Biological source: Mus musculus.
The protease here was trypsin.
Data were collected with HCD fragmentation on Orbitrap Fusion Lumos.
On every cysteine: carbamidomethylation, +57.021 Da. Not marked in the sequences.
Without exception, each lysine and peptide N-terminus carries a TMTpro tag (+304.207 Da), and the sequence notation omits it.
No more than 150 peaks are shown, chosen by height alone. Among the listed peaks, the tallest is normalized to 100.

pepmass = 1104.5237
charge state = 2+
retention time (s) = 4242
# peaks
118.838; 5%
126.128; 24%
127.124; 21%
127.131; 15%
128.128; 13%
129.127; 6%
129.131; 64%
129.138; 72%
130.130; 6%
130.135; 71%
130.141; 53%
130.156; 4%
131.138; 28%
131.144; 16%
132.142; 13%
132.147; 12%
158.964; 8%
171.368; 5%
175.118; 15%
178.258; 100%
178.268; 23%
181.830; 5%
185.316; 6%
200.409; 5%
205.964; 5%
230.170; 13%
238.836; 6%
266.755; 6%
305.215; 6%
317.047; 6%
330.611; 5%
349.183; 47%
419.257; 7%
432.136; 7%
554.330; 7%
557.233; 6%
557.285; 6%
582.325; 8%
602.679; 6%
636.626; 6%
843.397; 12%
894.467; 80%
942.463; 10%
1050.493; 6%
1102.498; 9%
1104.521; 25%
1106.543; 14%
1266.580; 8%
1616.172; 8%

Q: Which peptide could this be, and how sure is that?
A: GGYTCVCPDGFLLDSSR, 99%

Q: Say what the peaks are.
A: 175.118 y1 | 349.183 y3 | 894.467 y8 | 1106.543 y10 | 1266.580 y11 | 419.257 b2 | 582.325 b3 | 843.397 b5 | 942.463 b6 | 1102.498 b7 | 554.330 a3 | 1104.521 parent^2 | 305.215 whole tag | 126.128 reporter ion | 127.124 reporter ion | 127.131 reporter ion | 128.128 reporter ion | 129.127 reporter ion | 129.131 reporter ion | 129.138 reporter ion | 130.130 reporter ion | 130.135 reporter ion | 130.141 reporter ion | 131.138 reporter ion | 131.144 reporter ion | 132.142 reporter ion | 132.147 reporter ion

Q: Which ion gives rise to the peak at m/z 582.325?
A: The peak at m/z 582.325 belongs to b3, i.e. the first 3 residues (GGY), charge 1+.

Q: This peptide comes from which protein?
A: Latent-transforming growth factor beta-binding protein 4 (Ltbp4, Q8K4G1), residues 376 to 392.